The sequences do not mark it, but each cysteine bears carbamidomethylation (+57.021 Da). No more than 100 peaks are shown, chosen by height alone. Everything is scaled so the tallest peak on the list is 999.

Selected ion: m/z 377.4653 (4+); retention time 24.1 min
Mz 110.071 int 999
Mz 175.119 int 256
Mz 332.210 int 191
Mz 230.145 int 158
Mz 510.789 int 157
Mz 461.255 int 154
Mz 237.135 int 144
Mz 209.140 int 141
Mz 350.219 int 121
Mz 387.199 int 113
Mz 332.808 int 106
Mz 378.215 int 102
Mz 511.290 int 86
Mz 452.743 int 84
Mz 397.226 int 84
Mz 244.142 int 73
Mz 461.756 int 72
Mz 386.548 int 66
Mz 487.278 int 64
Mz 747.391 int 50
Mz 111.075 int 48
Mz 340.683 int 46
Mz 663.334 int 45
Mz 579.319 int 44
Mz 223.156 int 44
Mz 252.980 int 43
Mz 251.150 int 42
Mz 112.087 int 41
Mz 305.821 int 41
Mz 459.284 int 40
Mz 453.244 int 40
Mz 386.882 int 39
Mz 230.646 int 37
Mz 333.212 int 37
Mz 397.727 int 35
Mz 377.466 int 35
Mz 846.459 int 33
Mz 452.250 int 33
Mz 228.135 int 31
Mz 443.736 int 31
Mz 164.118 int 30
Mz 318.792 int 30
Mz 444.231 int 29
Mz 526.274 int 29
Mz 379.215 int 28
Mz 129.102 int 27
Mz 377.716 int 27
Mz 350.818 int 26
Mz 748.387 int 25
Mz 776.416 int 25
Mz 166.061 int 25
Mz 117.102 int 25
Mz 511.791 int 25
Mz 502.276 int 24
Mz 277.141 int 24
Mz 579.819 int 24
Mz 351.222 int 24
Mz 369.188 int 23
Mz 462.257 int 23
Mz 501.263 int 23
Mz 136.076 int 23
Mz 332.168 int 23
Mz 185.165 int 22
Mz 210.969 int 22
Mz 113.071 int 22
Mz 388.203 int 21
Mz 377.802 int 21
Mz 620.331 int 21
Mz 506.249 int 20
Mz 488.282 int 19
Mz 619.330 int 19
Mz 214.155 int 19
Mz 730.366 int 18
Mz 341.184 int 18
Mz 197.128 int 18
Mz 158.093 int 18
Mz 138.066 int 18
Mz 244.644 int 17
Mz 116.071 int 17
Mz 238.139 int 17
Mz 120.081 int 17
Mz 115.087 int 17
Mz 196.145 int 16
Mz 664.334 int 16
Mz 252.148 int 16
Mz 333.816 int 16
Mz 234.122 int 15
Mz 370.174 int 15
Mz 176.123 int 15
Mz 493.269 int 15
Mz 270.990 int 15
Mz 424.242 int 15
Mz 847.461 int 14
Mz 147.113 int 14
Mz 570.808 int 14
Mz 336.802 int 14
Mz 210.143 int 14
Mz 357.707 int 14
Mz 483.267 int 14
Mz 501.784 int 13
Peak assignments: 175.119: y1 +R | 387.199: y3 +PD | 340.683: y5++ +HR | 397.226: y6++ +L | 461.255: y7++ +Q | 510.789: y8++ +V | 579.319: y9++ +H | 386.548: y9+++ | 424.242: y10+++ +L | 237.135: b2 +HV | 350.219: b3 +L | 487.278: b4 +H | 244.142: b4++ | 357.707: b6++ +VQ | 158.093: y1-NH3 | 369.188: y3-H2O | 370.174: y3-NH3 | 526.274: y4-NH3 | 663.334: y5-NH3 | 332.168: y5-NH3++ | 776.416: y6-NH3 | 452.250: y7-H2O++ | 452.743: y7-NH3++ | 501.784: y8-H2O++ | 502.276: y8-NH3++ | 570.808: y9-NH3++ | 332.210: b3-H2O | 209.140: a2 | 459.284: a4 | 377.466: precursor++++ | 223.156: int LH-CO | 228.135: int VQ | 251.150: int LH | 506.249: int HRPD | 110.071: immonium H | 112.087: immonium R-NH3 | 111.075: immonium H isotope | 176.123: y1 isotope | 210.143: a2 isotope | 238.139: b2 isotope | 244.644: b4++ isotope | 333.212: b3-H2O isotope | 341.184: y5++ isotope | 351.222: b3 isotope | 377.716: precursor++++ isotope | 386.882: y9+++ isotope | 388.203: y3 isotope | 397.727: y6++ isotope | 453.244: y7-NH3++ isotope | 461.756: y7++ isotope | 462.257: y7++ 2nd isotope | 488.282: b4 isotope | 511.290: y8++ isotope | 511.791: y8++ 2nd isotope | 579.819: y9++ isotope | 664.334: y5-NH3 isotope
Best hit: HVLHVQLHRPDR, probability 99%
Formula: C66H107N25O16
Error: -0.4 ppm
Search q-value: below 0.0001
From protein: Heteroous nuclear ribonucleoprotein L (HNRNPL, G1U3I5)
Location: 616-627
Species: Oryctolagus cuniculus
Order taken from the database: H1-V2, H8-R9, P10-D11

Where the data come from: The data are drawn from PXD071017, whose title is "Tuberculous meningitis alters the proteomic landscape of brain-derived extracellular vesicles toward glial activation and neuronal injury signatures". Derived from Oryctolagus cuniculus. Sample conditions: material: brain-derived extracellular vesicles. The enzyme used for digestion was trypsin. Instrument: Orbitrap Exploris 240.